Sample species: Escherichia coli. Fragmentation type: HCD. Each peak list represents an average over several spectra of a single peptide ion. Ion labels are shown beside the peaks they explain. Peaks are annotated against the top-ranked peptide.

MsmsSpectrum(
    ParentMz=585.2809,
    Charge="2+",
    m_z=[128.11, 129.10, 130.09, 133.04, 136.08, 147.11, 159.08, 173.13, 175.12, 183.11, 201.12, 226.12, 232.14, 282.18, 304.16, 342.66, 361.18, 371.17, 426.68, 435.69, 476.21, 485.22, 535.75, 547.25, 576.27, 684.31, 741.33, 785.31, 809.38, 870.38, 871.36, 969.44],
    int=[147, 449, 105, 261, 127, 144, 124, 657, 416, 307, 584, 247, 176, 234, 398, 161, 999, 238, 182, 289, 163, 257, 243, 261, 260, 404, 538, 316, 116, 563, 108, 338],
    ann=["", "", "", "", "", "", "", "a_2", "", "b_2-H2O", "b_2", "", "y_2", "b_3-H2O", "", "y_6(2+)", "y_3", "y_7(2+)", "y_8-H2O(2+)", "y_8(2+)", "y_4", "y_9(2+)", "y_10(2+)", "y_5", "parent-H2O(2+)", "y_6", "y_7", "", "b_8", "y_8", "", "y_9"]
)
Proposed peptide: VTVEGHADERG
How sure: 99%
Mods: none
Calculated monoisotopic mass: 1168.5473 Da
Protein's organism: Escherichia coli
Order not fixed by the main ion series: R10-G11